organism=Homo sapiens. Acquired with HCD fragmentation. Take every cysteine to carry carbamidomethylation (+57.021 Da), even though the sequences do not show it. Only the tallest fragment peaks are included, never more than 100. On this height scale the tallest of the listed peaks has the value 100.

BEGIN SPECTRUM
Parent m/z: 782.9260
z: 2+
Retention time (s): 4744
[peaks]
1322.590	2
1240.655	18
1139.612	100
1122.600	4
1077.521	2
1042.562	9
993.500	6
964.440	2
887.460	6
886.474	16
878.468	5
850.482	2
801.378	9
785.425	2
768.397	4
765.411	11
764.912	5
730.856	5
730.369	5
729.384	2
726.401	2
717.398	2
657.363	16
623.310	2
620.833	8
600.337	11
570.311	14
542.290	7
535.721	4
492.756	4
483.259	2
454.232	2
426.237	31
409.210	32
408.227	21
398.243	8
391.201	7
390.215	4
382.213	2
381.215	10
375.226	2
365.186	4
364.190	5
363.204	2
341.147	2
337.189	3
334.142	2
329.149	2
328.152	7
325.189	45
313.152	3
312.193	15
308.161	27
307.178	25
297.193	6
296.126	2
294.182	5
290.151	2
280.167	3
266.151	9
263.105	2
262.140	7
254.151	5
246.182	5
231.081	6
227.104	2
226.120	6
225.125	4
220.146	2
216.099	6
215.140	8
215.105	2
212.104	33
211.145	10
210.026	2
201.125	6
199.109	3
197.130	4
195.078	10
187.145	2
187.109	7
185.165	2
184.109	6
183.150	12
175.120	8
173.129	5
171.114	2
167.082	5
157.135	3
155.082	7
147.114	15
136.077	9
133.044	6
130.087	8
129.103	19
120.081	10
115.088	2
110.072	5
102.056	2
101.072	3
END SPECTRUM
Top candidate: NPLTPGVTQGPQIDK
Confidence: 99%
Modified residues: none | Intensity explained: 71% | Source protein: Aldehyde dehydrogenase 1A1 (ALDH1A1, P00352) | Residues: 334-348 | Neutral mass: 1563.837 Da | Stretches of unproven order: N1-P2, G6-V7, P11-Q12
Fragment ions: 101.072 immonium Q, 129.103 y1-H2O, 130.087 y1-NH3, 147.114 y1, 155.082 internal PG, 171.114 internal TP-CO, 173.129 internal VT-CO, 183.150 internal PL-CO, 184.109 a2, 187.145 internal LT-CO, 195.078 b2-NH3, 197.130 internal LT-H2O, 199.109 internal TP, 201.125 internal VT, 211.145 internal PL, 212.104 b2, 215.140 internal LT, 226.120 internal PQ, 254.151 internal PGV, 262.140 y2, 294.182 internal PLT-H2O, 297.193 a3, 307.178 b3-H2O, 308.161 b3-NH3, 312.193 internal PLT, 325.189 b3, 375.226 y3, 398.243 a4, 408.227 b4-H2O, 409.210 b4-NH3, 426.237 b4, 454.232 internal PQID, 483.259 internal PGVTQ, 570.311 y11 2+, 600.337 y5, 620.833 y12 2+, 657.363 y6, 717.398 y14-NH3 2+, 768.397 y7-NH3, 785.425 y7, 886.474 y8, 1042.562 y10, 1139.612 y11, 1240.655 y12